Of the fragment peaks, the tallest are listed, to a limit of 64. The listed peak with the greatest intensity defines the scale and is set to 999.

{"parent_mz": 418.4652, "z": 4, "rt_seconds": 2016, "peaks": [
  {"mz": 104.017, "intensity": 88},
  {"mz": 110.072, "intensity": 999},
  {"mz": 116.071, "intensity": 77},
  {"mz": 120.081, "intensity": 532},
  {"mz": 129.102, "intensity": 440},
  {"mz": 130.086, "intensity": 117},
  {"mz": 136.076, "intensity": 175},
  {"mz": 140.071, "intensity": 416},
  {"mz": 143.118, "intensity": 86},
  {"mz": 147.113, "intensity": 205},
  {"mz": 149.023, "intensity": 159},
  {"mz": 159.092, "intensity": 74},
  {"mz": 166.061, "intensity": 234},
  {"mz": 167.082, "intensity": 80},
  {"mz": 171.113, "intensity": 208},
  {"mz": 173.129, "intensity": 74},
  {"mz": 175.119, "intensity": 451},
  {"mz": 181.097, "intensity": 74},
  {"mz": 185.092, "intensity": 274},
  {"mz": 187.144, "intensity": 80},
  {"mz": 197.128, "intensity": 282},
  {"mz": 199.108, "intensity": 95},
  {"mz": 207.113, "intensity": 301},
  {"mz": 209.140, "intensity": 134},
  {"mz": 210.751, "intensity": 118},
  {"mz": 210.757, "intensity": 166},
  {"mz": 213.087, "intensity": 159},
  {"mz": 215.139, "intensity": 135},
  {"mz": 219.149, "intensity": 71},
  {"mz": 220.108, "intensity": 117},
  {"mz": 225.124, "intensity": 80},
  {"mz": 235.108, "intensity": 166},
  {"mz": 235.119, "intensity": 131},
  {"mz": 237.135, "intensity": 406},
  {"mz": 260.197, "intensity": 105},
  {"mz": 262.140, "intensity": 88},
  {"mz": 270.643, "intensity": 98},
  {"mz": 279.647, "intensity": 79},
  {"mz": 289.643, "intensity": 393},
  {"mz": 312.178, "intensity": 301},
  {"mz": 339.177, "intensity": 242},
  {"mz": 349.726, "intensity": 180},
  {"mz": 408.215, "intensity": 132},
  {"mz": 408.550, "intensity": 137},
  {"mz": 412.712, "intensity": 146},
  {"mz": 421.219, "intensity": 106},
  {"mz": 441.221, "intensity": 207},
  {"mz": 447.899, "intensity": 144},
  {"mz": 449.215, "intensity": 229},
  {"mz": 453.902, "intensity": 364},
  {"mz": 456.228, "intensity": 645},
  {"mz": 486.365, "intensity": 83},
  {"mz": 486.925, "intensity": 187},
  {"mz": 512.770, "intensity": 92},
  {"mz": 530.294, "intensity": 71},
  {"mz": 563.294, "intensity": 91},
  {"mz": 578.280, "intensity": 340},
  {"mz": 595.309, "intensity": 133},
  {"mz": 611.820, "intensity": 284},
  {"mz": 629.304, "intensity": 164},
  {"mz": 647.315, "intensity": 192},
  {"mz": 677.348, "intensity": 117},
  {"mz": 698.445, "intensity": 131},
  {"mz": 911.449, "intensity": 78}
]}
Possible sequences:
1. (-17.03)-QTVHPTLSFVHEHR, probability 99%
Calculated monoisotopic mass: 1669.8325 Da
Mass error: -0.5 ppm
Protein match: Uncharacterized HTH-type transcriptional regulator YxbF (yxbF, P46330)
Residues: 84-97
Precursor neutral mass: 1669.832 Da
Order taken from the database: Q1-T2, V3-H4
Assignments:
110.072 → imm(H)
120.081 → imm(F)
171.113 → internal PT-CO
175.119 → y1
181.097 → internal PT-H2O
185.092 → a2
187.144 → internal TL-CO
197.128 → internal TL-H2O
199.108 → internal PT
207.113 → internal SF-CO
209.140 → internal VH-CO
213.087 → b2
215.139 → internal TL
235.108 → internal SF
235.119 → internal HP
237.135 → internal VH
289.643 → y4^2
312.178 → y2
339.177 → y5^2
408.215 → y10^3
408.550 → y10^3 M+1
412.712 → y6^2
421.219 → a4
441.221 → y3
449.215 → b4
456.228 → y7^2
486.925 → y12^3
512.770 → y8^2
563.294 → y9^2
578.280 → y4
611.820 → y10^2
629.304 → b6-H2O
647.315 → b6
677.348 → y5
911.449 → y7

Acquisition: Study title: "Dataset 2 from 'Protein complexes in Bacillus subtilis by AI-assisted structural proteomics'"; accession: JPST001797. Taxon: Bacillus subtilis subsp. subtilis str. 168. Sample conditions: strain: 168; material: cell debris (insoluble fraction); treatment: in-cell crosslinking with DSSO; fraction: SCX 14. Enzyme used for proteolysis: trypsin. The data come from Q Exactive HF.